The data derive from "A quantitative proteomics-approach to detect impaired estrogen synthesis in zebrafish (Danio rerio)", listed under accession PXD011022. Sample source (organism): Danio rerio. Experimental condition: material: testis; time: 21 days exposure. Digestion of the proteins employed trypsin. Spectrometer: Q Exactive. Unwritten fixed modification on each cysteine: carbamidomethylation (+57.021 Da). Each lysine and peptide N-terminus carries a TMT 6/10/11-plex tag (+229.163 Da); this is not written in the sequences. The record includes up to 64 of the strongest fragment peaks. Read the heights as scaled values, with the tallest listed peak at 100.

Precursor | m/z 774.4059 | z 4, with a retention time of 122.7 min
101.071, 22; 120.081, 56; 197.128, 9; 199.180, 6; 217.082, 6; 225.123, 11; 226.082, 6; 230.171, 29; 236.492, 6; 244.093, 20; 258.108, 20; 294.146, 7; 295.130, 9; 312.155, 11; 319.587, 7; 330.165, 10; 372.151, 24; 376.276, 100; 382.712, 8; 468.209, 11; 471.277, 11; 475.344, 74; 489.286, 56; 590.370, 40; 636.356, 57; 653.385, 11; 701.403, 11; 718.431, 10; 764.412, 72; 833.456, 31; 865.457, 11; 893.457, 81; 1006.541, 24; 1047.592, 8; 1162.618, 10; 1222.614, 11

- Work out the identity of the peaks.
  376.28	y1
475.34	y2
590.37	y3
718.43	y4
833.46	y5
1047.59	y7
1162.62	y8
489.29	b3
636.36	b4
764.41	b5
893.46	b6
1006.54	b7
1222.61	b9
701.40	y4-17
471.28	b3-18
865.46	a6
217.08	SE internal
226.08	NE-18 internal
244.09	NE internal
258.11	QE internal
312.16	ELS-18 internal
330.17	ELS internal
372.15	NEQ internal
101.07	imm. Q
120.08	imm. F
230.17	cleaved tag

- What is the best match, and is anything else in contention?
  ASTFQELSELNEQILDTLDQDVK
P(correct): 99%
Could also be: nothing close

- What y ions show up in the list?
  y1, y2, y3, y4, y5, y7 and y8.

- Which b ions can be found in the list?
  b3, b4, b5, b6, b7 and b9.

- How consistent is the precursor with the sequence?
  The mass error is -5.8 ppm, as the calculated m/z is 774.4104.